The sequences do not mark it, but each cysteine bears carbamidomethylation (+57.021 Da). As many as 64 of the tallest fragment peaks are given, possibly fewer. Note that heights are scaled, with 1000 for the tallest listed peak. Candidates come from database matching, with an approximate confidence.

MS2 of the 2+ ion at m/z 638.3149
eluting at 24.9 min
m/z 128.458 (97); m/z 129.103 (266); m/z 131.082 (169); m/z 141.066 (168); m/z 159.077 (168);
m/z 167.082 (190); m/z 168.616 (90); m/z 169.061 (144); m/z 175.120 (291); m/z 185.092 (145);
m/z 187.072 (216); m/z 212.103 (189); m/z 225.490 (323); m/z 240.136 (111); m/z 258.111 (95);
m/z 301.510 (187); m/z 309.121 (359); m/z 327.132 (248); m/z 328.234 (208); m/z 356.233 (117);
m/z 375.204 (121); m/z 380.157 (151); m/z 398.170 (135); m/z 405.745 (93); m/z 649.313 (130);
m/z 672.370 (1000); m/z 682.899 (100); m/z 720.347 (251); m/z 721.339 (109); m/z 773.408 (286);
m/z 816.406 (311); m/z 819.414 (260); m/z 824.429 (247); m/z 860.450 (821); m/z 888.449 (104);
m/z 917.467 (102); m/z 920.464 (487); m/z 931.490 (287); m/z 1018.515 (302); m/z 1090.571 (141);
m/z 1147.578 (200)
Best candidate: EGASASTPSLAER, 99%
Calculated mass: 1274.6103 Da; Precursor error: +3.9 ppm; Matched intensity: 47%; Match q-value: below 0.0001; Residues whose order the peaks leave open: E1-G2, P8-L10, A11-E12
Matched peaks: 159.077 -> a2, 167.082 -> internal PS-18, 169.061 -> b2-18, 175.120 -> y1, 185.092 -> internal PS, 187.072 -> b2, 258.111 -> b3, 327.132 -> b4-18, 375.204 -> y3, 398.170 -> b5-18, 672.370 -> y6, 773.408 -> y7, 860.450 -> y8, 931.490 -> y9, 1018.515 -> y10

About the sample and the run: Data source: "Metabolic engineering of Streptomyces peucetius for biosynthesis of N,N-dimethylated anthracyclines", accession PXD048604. organism=Streptomyces peucetius subsp. caesius. The industrial Streptomyces peucetius strain G001 was engineered with aclarubicin and rhodomycin pathway genes and a dnrS deletion to produce N,N-dimethylated anthracyclines. Label-free quantitative proteomics of the engineered strain MAG304, grown in E1 medium and harvested after 2, 3 or 4 days, was used to check whether the P450 DoxA is abundant enough. The digestion used trypsin. Mass spectrometer Q Exactive HF, fragmentation HCD.